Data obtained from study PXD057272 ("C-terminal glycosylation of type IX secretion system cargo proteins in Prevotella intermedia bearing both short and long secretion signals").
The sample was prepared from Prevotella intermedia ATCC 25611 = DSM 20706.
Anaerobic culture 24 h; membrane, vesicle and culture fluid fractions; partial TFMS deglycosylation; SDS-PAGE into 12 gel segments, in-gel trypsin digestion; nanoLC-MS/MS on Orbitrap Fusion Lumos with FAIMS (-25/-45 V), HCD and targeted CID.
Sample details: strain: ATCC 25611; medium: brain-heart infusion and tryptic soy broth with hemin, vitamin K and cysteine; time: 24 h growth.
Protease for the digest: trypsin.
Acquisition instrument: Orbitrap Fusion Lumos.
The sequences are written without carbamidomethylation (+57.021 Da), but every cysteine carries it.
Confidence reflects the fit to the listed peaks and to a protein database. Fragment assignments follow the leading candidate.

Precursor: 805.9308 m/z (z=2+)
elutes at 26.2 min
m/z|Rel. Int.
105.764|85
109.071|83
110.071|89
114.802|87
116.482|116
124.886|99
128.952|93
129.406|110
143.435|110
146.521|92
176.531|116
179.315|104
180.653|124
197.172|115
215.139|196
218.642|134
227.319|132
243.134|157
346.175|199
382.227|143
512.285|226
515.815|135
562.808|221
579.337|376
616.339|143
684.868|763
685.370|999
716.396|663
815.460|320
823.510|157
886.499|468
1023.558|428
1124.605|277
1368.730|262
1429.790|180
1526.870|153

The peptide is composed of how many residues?
The peptide is 14 residues long.

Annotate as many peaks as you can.
y5 (579.337), y6 (716.396), y7 (815.460), y8 (886.499), y9 (1023.558), y9²⁺ (512.285), y10 (1124.605), y10²⁺ (562.808), y12 (1368.730), y12²⁺ (684.868), b2 (243.134), a2 (215.139), internal-PFT (346.175), imm. H (110.071), y12²⁺ iso1 (685.370)

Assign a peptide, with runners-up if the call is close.
IEPFTHAVHAVRPH, secure, 99%

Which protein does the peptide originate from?
Histidine ammonia-lyase (hutH, A0A2A6EE89), residues 234 to 247; the same sequence is also encoded elsewhere (other genes: 2).

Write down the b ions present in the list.
b2.

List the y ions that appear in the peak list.
y5, y6, y7, y8, y9, y10 and y12.

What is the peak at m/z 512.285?
m/z 512.285, ion y9²⁺, the last 9 residues (HAVHAVRPH), charge 2+.